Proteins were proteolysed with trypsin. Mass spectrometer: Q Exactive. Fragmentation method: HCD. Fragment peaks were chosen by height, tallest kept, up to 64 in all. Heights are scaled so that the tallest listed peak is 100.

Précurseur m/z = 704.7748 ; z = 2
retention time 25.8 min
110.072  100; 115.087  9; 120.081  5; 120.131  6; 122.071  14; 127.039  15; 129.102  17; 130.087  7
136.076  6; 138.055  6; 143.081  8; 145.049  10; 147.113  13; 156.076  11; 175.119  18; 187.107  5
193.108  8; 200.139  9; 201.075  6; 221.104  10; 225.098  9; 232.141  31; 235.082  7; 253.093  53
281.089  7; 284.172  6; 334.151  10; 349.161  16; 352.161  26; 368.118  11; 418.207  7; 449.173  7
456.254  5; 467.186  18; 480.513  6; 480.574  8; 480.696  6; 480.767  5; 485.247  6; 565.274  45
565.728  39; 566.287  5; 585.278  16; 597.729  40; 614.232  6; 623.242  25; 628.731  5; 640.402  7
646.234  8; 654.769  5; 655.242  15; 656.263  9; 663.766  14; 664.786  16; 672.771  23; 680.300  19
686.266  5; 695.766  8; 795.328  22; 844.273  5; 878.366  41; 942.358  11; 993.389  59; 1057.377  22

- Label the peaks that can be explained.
  110.072 [Imm-H], 120.081 [Imm-F], 175.119 [y1], 187.107 [a2], 225.098 [internal-DH-CO], 232.141 [y2], 253.093 [internal-DH], 334.151 [b3-H2O], 352.161 [b3], 368.118 [internal-DHD], 418.207 [y4], 449.173 [b4-H2O], 467.186 [b4], 565.274 [y5], 565.728 [y10-CH4SO^2], 597.729 [y10^2], 623.242 [y11-CH4SO^2], 646.234 [y11-H2O^2], 655.242 [y11^2], 680.300 [y6], 695.766 [precursor-H2O^2], 795.328 [y7], 844.273 [b7], 878.366 [y8-CH4SO], 942.358 [y8], 993.389 [y9-CH4SO]

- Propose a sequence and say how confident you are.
  VDHDM[Oxidation]DDFGEGR, 99%

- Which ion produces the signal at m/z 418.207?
  The ion y4 gives the peak at m/z 418.207; it corresponds to the last 4 residues (GEGR), charge 1+.